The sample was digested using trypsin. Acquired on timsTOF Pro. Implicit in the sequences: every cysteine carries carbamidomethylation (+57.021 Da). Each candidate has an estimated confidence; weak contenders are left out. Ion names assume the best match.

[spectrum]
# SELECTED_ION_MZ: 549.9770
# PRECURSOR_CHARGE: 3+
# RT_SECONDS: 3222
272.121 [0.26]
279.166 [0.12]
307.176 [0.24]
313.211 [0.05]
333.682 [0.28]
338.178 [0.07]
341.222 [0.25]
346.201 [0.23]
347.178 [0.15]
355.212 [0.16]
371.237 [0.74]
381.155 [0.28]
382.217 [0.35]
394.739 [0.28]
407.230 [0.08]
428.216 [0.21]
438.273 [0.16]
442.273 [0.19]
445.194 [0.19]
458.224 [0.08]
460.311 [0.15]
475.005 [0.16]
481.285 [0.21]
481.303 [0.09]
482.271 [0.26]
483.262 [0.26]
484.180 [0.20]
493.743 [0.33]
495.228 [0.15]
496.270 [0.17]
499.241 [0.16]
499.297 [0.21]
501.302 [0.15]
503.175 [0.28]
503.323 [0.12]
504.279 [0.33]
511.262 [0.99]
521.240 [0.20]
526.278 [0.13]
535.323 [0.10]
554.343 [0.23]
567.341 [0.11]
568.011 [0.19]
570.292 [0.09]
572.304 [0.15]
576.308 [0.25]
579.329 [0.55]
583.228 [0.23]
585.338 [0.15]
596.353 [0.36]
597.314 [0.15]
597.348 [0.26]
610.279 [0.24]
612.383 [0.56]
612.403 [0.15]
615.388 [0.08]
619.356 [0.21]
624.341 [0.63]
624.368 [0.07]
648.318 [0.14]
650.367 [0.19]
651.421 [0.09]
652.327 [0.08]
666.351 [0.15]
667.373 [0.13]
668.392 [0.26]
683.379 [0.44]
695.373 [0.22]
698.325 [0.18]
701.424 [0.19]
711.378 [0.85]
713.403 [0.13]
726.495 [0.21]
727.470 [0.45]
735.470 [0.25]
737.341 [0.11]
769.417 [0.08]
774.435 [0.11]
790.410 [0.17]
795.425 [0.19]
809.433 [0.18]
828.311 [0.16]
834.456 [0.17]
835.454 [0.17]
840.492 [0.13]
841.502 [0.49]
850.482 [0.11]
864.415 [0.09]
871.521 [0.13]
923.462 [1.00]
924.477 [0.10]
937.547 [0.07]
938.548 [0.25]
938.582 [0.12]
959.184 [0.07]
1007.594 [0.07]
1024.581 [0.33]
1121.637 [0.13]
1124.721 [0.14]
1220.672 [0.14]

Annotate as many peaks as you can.
371.237 (y3+), 499.297 (y4+), 612.383 (y5+), 840.492 (y7+), 937.547 (y8+), 1024.581 (y9+), 382.217 (b4+), 511.262 (b5+), 624.341 (b6+), 711.378 (b7+), 923.462 (b9+), 481.285 (y4-H2O+), 482.271 (y4-NH3+), 504.279 (y9-NH3++), 790.410 (b8-H2O+), 596.353 (a6+), 683.379 (a7+), 438.273 (int(LQPV))

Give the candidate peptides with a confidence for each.
RPGAEISPDLLQPVR
Confidence in the match: very strong, 99%
Not ruled out: nothing close

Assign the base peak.
m/z 923.462: b9+, the first 9 residues (RPGAEISPD), charge 1+.

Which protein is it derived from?
Fibronectin (A0A8C2EHL3, Cyprinus carpio), residues 2452 to 2466 (other genes whose proteins hold it: 27).

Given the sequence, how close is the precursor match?
Expected m/z 549.9774; deviation -0.7 ppm.

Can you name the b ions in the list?
b4, b5, b6, b7 and b9.